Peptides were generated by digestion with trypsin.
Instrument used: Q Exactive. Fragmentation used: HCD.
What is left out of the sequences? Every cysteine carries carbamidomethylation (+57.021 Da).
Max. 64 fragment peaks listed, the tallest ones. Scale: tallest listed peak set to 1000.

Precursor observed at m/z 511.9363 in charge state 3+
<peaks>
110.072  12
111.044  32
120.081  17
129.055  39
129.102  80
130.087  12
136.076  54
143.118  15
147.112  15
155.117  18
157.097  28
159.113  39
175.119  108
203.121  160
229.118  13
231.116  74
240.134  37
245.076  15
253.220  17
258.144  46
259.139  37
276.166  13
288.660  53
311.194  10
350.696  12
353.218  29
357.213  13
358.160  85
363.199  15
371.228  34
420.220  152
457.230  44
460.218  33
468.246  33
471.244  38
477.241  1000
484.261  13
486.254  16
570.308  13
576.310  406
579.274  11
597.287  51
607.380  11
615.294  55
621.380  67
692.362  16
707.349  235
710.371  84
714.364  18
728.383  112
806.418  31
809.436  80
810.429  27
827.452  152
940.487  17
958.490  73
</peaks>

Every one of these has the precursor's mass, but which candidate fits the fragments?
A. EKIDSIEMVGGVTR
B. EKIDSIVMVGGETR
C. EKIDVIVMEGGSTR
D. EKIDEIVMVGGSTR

Candidate D, EKIDEIVMVGGSTR.

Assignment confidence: 0.99
Fragment assignments:
  129.102 int VG-CO
  157.097 int VG
  175.119 y1
  203.121 int VM-CO
  229.118 int ID
  231.116 int VM
  240.134 b2-H2O
  245.076 int DE
  258.144 b2
  259.139 y2-NH3
  276.166 y2
  288.660 y6++
  353.218 b3-H2O
  357.213 int KID
  358.160 int IDE
  363.199 y3
  371.228 b3
  420.220 y4
  457.230 int DEIV
  460.218 y5-NH3
  468.246 b4-H2O
  471.244 int IDEI
  477.241 y5
  486.254 b4
  576.310 y6
  597.287 b5-H2O
  615.294 b5
  707.349 y7
  710.371 b6-H2O
  728.383 b6
  806.418 y8
  809.436 b7-H2O
  810.429 b7-NH3
  827.452 b7
  940.487 b8-H2O
  958.490 b8